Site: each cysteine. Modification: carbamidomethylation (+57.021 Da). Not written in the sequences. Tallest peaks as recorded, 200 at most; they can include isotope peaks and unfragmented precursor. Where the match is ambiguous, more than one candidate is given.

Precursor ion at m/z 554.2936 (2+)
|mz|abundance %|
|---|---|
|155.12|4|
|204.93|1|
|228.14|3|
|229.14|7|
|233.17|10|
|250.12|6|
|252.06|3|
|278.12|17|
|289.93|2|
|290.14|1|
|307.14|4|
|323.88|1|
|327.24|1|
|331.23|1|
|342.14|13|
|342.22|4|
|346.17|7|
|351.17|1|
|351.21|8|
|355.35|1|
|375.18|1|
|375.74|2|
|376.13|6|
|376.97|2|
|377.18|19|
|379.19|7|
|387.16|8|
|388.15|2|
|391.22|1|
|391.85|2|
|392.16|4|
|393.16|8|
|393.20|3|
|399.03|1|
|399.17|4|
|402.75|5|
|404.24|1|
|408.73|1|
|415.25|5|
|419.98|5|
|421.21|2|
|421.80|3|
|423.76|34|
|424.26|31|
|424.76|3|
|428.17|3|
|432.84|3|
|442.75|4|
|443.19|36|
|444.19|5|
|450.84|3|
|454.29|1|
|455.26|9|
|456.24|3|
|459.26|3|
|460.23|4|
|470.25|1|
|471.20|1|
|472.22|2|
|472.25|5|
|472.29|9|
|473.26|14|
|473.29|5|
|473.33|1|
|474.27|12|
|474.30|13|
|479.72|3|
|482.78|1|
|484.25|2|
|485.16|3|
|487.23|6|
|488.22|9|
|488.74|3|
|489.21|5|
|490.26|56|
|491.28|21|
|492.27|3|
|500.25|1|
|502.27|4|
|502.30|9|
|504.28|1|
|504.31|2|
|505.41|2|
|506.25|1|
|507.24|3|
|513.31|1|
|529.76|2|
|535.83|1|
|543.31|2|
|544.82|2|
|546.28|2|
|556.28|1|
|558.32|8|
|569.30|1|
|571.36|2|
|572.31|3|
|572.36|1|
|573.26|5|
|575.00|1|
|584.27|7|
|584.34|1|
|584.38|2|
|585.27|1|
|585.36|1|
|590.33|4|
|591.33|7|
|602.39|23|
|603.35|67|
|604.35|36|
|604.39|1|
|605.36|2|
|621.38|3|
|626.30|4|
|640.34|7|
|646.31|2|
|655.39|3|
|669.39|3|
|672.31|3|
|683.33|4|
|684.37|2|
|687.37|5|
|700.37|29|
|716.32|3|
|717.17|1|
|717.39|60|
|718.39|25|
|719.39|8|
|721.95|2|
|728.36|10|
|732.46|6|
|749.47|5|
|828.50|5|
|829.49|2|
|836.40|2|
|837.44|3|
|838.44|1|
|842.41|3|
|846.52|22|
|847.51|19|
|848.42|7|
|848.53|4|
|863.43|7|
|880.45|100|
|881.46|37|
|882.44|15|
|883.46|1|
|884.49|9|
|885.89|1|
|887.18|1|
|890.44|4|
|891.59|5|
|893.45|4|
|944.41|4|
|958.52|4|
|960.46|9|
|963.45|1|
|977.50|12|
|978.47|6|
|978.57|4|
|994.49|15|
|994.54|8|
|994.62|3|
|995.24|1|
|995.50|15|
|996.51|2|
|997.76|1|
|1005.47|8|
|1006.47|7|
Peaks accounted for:
  290.14 y2 +DR
  377.18 y3 +S
  490.26 y4 +L
  603.35 y5 +L
  717.39 y6 +N
  880.45 y7 +Y
  994.49 y8 +N
  228.14 b2 +LN
  472.25 y4-18
  700.37 y6-17
  863.43 y7-17
  488.74 y8-18^2
  487.23 b4-18
  488.22 b4-17
  392.16 internal-NYN
  504.28 internal-YNLL
  604.35 y5 13C
  605.36 y5 13C2
  718.39 y6 13C
  719.39 y6 13C2
  881.46 y7 13C
Best hit: LNYNLLSDR, confident, 99%
Formula: C48H78N14O16
Theoretical neutral mass: 1106.5720 Da
Bonds covered: 7 of 8
Order not shown by the fragments: D8-R9

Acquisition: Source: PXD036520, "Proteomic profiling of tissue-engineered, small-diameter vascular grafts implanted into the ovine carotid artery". The sample derives from Ovis aries. Digestion enzyme: trypsin. MS/MS acquired on timsTOF Pro.